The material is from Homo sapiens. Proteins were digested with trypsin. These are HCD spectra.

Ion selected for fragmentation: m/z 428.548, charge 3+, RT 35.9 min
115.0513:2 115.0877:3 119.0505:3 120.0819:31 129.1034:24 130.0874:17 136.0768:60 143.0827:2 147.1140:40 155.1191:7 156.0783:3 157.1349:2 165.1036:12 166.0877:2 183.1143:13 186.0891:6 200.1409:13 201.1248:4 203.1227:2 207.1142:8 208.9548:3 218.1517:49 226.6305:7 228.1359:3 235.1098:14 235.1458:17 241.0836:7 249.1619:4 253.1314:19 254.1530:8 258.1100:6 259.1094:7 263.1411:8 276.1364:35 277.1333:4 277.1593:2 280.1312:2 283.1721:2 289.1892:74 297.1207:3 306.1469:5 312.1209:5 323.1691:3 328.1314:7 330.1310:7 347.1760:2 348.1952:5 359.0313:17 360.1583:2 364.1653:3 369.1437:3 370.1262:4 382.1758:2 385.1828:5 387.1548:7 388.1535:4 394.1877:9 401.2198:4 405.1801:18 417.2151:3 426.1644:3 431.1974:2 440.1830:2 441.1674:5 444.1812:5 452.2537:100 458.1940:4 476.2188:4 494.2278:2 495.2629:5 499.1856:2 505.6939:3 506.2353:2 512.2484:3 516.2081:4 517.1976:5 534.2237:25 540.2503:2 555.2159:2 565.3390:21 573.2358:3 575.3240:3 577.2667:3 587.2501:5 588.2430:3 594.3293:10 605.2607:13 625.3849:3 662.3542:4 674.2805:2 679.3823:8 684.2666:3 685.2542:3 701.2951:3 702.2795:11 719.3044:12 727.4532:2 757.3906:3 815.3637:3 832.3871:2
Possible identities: {"FQEEANLYAAK": 0.50, "FQEEANIYAAK": 0.50}
The sequence fits with Ile and with Leu.
Neutral mass: 1282.622 Da
Fragment matches (first sequence): 147.1140 y1 | 218.1517 y2 | 289.1892 y3 | 452.2537 y4 | 226.6305 y4²⁺ | 565.3390 y5 | 283.1721 y5²⁺ | 679.3823 y6 | 276.1364 b2 | 405.1801 b3 | 534.2237 b4 | 605.2607 b5 | 719.3044 b6 | 832.3871 b7 | 129.1034 y1-H2O | 130.0874 y1-NH3 | 200.1409 y2-H2O | 201.1248 y2-NH3 | 662.3542 y6-NH3 | 259.1094 b2-NH3 | 388.1535 b3-NH3 | 516.2081 b4-H2O | 517.1976 b4-NH3 | 587.2501 b5-H2O | 701.2951 b6-H2O | 702.2795 b6-NH3 | 815.3637 b7-NH3 | 577.2667 a5 | 115.0877 internal AA-CO | 143.0827 internal AA | 186.0891 internal AN | 207.1142 internal YA-CO | 228.1359 internal NL | 235.1098 internal YA | 249.1619 internal LY-CO | 258.1100 internal QE | 277.1593 internal LY | 306.1469 internal YAA | 312.1209 internal EEA-H2O | 330.1310 internal EEA | 348.1952 internal LYA | 369.1437 internal QEE-H2O | 387.1548 internal QEE | 458.1940 internal QEEA | 120.0819 imm(F) | 136.0768 imm(Y)